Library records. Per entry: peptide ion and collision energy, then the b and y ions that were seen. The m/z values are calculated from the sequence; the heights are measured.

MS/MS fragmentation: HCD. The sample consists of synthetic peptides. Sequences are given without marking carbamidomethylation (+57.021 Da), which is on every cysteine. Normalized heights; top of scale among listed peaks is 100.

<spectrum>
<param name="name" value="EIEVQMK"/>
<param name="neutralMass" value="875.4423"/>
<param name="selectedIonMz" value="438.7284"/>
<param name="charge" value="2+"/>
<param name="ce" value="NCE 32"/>
<x>147.113 243.134 278.153 372.177 406.212 505.280 634.323 747.407</x>
<int>55 10 68 1 37 56 100 3</int>
<ion>"y1" "b2" "y2" "b3" "y3" "y4" "y5" "y6"</ion>
</spectrum>

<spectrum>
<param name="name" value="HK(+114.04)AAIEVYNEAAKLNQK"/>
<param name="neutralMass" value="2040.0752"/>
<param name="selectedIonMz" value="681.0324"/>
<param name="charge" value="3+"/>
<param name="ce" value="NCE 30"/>
<x>147.113 275.171 351.219 380.204 382.706 386.737 389.214 432.240 451.259 502.298 508.280 513.772 522.278 570.793 589.812 630.393 635.362 701.430 703.867 764.405 772.468 826.941 831.446 863.473 883.963 901.510 947.992 1015.553 1026.537 1178.616 1277.685 1406.727</x>
<int>22 8 6 37 27 6 25 22 14 30 21 12 15 9 21 24 35 40 5 91 49 9 16 100 9 38 8 49 30 28 6 6</int>
<ion>"y1" "y2" "y6++" "b2" "b6++" "y7++" "y3" "b7++" "y8++" "y4" "y9++" "b8++" "b4" "b9++" "y10++" "y5" "b5" "y6" "y12++" "b6" "y7" "b14++" "y15++" "b7" "b15++" "y8" "b16++" "y9" "b8" "y10" "y11" "y12"</ion>
</spectrum>

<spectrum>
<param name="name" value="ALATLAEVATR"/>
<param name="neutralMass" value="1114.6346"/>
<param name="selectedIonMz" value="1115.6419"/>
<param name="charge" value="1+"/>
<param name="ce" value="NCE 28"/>
<x>175.119 276.167 347.204 357.213 446.272 470.297 541.334 575.315 646.352 670.377 769.445 840.483 941.530</x>
<int>79 11 17 17 100 17 23 7 6 42 36 19 11</int>
<ion>"y1" "y2" "y3" "b4" "y4" "b5" "b6" "y5" "y6" "b7" "b8" "b9" "b10"</ion>
</spectrum>

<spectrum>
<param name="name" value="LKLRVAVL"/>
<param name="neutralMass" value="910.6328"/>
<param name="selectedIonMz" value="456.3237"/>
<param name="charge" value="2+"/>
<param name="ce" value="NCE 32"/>
<x>132.102 231.170 242.186 305.724 341.242 355.270 390.776 399.782 511.371 557.377 610.440 670.461 681.477 780.545 798.556</x>
<int>23 9 6 3 19 3 17 17 11 14 5 100 41 29 25</int>
<ion>"y1" "y2" "b2" "b5++" "b6++" "b3" "b7++" "y7++" "b4" "y5" "b5" "y6" "b6" "b7" "y7"</ion>
</spectrum>

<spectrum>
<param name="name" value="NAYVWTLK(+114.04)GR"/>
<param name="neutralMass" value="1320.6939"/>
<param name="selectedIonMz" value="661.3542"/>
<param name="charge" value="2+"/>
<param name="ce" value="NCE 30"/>
<x>175.119 186.087 232.140 349.151 437.748 448.219 474.278 568.814 587.362 604.333 634.298 688.410 735.346 874.489 973.558 1136.621</x>
<int>2 19 9 59 6 9 11 2 15 7 4 35 1 100 57 21</int>
<ion>"y1" "b2" "y2" "b3" "y6++" "b4" "y3" "y8++" "y4" "y9++" "b5" "y5" "b6" "y6" "y7" "y8"</ion>
</spectrum>

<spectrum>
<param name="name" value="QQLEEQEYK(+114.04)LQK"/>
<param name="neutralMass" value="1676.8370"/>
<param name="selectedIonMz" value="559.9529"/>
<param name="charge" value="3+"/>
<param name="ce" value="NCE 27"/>
<x>147.113 257.124 275.171 315.700 370.208 388.255 397.232 461.753 499.251 525.783 590.304 628.294 630.393 654.825 702.344 711.367 756.352 793.457 922.499 1048.458 1050.558 1179.600</x>
<int>62 23 32 10 7 65 37 10 18 13 20 31 79 44 7 55 9 100 68 8 9 7</int>
<ion>"y1" "b2" "y2" "y4++" "b3" "y3" "y5++" "y6++" "b4" "y7++" "y8++" "b5" "y4" "y9++" "b10++" "y10++" "b6" "y5" "y6" "b8" "y7" "y8"</ion>
</spectrum>

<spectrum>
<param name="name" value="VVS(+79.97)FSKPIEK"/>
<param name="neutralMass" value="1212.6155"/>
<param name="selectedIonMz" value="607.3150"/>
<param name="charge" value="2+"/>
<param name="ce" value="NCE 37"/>
<x>147.113 199.144 276.155 351.213 366.142 389.239 486.292 614.387 701.419 848.488 1015.486</x>
<int>55 13 24 4 4 5 100 16 24 9 3</int>
<ion>"y1" "b2" "y2" "y6++" "b3" "y3" "y4" "y5" "y6" "y7" "y8"</ion>
</spectrum>

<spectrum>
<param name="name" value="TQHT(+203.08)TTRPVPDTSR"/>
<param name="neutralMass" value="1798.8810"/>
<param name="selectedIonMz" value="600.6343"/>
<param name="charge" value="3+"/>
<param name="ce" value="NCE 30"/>
<x>175.119 230.114 363.199 367.172 565.302 575.278 717.365 771.400 785.895</x>
<int>14 40 99 10 32 8 27 24 100</int>
<ion>"y1" "b2" "y3" "b3" "y10++" "y5" "y11++" "y7" "y12++"</ion>
</spectrum>